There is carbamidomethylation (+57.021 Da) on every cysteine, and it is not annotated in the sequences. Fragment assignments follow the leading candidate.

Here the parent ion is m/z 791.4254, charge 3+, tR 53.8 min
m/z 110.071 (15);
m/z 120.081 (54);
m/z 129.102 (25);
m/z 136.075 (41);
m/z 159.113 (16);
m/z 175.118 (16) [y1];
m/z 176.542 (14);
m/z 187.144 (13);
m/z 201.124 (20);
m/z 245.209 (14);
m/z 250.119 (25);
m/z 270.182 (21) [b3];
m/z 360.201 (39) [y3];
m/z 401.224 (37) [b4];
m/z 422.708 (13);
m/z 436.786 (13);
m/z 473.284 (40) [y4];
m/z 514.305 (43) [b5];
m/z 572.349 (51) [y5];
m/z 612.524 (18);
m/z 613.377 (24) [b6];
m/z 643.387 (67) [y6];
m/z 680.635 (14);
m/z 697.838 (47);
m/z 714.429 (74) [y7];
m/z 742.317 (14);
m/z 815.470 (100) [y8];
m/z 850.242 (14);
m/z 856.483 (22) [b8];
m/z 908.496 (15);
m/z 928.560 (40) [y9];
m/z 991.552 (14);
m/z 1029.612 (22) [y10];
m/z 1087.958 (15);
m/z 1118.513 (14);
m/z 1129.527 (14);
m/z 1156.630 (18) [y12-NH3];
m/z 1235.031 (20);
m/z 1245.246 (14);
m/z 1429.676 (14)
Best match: LGVMLVGWGGNNGSTLTAAVLANR as its M+1 isotope - 85%
Mods: none
Formula: C103H171N31O31S
Intensity explained: 56%
Organism: Homo sapiens
Stretches of unproven order: L1-V3, G7-W8, G9-S14, A22-N23

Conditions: Source species: Homo sapiens. Digestion was done with trypsin. The fragmentation method was HCD.